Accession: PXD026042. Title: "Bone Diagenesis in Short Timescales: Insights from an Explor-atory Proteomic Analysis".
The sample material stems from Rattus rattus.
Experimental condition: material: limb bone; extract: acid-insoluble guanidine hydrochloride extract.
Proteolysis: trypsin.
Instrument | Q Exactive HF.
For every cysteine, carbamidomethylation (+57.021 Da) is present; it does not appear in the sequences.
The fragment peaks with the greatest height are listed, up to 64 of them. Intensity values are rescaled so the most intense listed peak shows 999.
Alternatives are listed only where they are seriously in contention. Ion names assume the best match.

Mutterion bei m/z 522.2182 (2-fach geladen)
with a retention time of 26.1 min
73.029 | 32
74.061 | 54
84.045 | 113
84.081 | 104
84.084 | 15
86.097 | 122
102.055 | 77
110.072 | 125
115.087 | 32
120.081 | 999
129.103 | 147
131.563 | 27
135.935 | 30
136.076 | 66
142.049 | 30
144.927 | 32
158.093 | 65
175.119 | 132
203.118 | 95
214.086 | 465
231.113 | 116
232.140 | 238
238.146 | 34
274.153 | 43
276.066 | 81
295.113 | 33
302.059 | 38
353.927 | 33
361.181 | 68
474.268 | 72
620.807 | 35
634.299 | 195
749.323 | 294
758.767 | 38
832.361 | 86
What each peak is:
y1 +R: 175.119
y2 +G: 232.140
y3 +E: 361.181
y4 +L: 474.268
y5 +C: 634.299
y6 +D: 749.323
b2 +FM(ox): 295.113
y1-NH3: 158.093
y7-CH4SO: 832.361
b2-CH4SO: 231.113
int(DC): 276.066
imm. E-H2O: 84.045
imm. L/I: 86.097
imm. E: 102.055
imm. F: 120.081
Peptide call: FM(ox)DCLEGR [0.99]
Mods: oxidation on M2; Elemental formula: C42H66N12O15S2; Monoisotopic mass: 1042.4212 Da; Mass error: +0.6 ppm; Explained intensity: 65%; Bonds covered: 6 of 7; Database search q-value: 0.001; Protein match: Prothrombin (F2, P18292); Stretches of unproven order: F1-M2